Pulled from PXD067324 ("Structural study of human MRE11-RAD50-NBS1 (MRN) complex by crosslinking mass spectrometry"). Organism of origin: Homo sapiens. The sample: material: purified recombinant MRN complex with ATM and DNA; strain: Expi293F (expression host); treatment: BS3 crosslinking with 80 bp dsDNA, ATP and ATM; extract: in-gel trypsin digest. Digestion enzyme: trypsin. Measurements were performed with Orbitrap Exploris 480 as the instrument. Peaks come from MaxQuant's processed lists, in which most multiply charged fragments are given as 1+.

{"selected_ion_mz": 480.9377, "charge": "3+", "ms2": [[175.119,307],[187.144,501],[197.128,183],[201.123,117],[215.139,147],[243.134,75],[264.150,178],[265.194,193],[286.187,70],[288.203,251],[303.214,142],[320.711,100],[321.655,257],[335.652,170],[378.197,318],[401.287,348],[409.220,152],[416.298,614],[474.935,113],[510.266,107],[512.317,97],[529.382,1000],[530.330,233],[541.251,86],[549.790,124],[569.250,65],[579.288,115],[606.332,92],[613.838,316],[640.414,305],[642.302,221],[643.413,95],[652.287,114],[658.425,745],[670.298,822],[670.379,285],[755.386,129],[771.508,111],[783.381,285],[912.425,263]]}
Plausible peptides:
1. TLH(cam)TC(cam)LELLRK (confidence 90%)
Modified residues: carbamidomethylation on H3 and carbamidomethylation on C5 | Formula: C62H109N19O18S | Explained intensity: 74% | Bonds covered: 9 of 10 | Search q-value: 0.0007 | From protein: Double-strand break repair protein MRE11 (MRE11, P49959) | Position in protein: 71-81 | Protein's organism: Homo sapiens | Neutral mass: 1439.791 Da | Residues whose order the peaks leave open: R10-K11
What each peak is:
ion	m/z
a_2	187.144
b_2-H2O	197.128
b_2	215.139
internal LE	243.134
y_4++	265.194
y_2-NH3	286.187
y_2	303.214
y_5-H2O++	320.711
b_5++	335.652
b_3	409.220
y_3	416.298
p-H2O+++	474.935
b_4	510.266
internal ELLR	512.317
y_4	529.382
internal LH(cam)TC(cam)	569.250
y_9++	613.838
y_5-H2O	640.414
a_5	642.302
b_5-H2O	652.287
y_5	658.425
b_5	670.298
y_10++	670.379
a_6	755.386
y_6	771.508
b_6	783.381
b_7	912.425